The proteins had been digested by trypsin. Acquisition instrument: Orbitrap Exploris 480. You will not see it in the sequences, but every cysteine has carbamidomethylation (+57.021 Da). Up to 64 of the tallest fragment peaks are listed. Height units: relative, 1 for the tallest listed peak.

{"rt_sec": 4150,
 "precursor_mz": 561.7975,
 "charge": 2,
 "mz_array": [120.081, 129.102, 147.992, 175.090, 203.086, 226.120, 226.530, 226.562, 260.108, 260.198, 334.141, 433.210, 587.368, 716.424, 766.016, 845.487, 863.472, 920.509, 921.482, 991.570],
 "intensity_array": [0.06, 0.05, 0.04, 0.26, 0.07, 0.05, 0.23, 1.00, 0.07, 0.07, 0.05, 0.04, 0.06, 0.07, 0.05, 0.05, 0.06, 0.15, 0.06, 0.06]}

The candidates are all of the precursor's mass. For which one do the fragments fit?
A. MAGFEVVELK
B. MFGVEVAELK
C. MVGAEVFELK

Answer: A, MAGFEVVELK. Count of matched b and y ions: 7 for A, 1 for B and 1 for C.

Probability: 0.99
What each peak is:
| m/z | ion |
|---|---|
| 120.081 | immonium F |
| 129.102 | y1-H2O+ |
| 175.090 | a2+ |
| 203.086 | b2+ |
| 260.108 | b3+ |
| 260.198 | y2+ |
| 334.141 | int(GFE) |
| 433.210 | int(GFEV) |
| 587.368 | y5+ |
| 716.424 | y6+ |
| 845.487 | y7-H2O+ |
| 863.472 | y7+ |
| 920.509 | y8+ |